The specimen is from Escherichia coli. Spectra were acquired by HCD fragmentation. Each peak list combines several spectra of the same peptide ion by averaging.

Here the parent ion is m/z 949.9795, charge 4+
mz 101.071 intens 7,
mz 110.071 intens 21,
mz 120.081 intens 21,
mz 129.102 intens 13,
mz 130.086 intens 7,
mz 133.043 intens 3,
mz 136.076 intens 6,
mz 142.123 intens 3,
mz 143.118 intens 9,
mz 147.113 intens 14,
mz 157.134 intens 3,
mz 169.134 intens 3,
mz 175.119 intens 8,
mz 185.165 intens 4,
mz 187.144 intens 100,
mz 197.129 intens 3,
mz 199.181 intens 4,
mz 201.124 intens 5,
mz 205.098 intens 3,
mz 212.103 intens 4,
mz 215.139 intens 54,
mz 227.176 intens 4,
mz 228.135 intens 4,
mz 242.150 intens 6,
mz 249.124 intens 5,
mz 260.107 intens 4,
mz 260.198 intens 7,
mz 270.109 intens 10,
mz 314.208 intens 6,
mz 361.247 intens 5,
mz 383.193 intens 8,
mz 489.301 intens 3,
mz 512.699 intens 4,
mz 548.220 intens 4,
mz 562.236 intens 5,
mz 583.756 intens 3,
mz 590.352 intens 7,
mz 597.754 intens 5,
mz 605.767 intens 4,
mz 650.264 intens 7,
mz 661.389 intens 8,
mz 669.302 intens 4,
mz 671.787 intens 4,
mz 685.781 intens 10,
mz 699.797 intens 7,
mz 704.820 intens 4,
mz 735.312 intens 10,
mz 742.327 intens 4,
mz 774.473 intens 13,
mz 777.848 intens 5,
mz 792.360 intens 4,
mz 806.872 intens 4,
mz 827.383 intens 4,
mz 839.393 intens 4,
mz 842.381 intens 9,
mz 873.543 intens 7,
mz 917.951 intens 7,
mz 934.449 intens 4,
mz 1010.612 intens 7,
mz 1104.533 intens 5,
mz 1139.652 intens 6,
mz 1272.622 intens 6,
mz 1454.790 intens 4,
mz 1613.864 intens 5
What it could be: {"TIVC(+57.02)GDSHTATHGAFGALAFGIGTSEVEHVLATQTLK": "firm, 99%"}
Modified residues: carbamidomethylation on C4; Elemental formula: C166H262N46O54S; Share of listed intensity explained: 66%; Backbone bonds with an ion: 18 of 36; Species: Escherichia coli; Stretches of unproven order: T1-I2, C4-G13, F15-G16, L18-A19, F20-T24, S25-V27
Peak annotations: y1 147.11 | y2 260.20 | y3 361.25 | y4 489.30 | y5 590.35 | y6 661.39 | y7 774.47 | y8 873.54 | y9 1010.61 | y10 1139.65 | y13 1454.79 | b2 215.14 | b3 314.21 | b13 2+ 669.30 | b14 2+ 704.82 | b16 2+ 806.87 | b17 2+ 842.38 | b19 2+ 934.45 | y1-H2O 129.10 | y1-NH3 130.09 | b2-H2O 197.13 | a2 187.14 | int. FG 205.10 | int. GIG 228.14 | int. GAL 242.15 | int. VC(+57.02) 260.11 | immonium Q 101.07 | immonium H 110.07 | immonium F 120.08 | immonium C(cam) 133.04